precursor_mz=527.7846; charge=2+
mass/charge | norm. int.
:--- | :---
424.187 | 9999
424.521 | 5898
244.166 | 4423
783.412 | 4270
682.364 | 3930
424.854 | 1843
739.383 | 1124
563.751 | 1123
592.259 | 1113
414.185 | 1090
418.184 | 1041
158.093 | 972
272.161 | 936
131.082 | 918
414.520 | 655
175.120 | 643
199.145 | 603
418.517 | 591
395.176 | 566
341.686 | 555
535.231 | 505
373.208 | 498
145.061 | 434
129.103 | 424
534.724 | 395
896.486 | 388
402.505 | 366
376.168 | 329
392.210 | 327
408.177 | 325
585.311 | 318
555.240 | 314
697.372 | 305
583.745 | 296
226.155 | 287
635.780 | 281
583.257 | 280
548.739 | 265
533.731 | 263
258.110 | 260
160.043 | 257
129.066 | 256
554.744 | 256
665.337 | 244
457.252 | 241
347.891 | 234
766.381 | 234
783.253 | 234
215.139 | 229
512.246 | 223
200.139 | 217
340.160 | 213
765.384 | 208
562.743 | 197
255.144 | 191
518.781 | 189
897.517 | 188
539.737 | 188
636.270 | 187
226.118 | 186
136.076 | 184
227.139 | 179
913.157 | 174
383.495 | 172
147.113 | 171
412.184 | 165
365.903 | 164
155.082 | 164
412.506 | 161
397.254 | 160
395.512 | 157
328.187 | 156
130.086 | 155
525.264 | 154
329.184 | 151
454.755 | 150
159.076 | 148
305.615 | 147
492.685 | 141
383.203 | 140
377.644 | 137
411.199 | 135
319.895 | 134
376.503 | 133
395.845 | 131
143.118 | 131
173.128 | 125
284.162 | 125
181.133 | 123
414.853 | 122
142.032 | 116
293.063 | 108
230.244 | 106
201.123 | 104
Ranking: {"(+57.02)-TITPQNAPR": 0.80}
Annotated peaks: {"a_2": 244.166, "y_6": 682.364, "y_1-NH3": 158.093, "b_2": 272.161, "a_1": 131.082, "y_1": 175.120, "y_6++": 341.686, "b_3": 373.208, "y_7++": 392.210, "y_5": 585.311, "y_6-NH3": 665.337, "y_4": 457.252, "b_7-NH3": 766.381, "internal-PQN": 340.160, "b_7-H2O": 765.384, "y_2-NH3": 255.144, "prec-H2O++": 518.781, "b_1": 159.076, "y_7-H2O++": 383.203, "internal-PQNA": 411.199}

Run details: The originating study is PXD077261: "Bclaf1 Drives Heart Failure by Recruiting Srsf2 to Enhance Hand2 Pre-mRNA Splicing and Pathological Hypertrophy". The sample is from Mus musculus. Recorded for this sample: extract: gel band, in-gel tryptic digest. The digesting enzyme was trypsin. Spectra were recorded on Q Exactive using HCD fragmentation.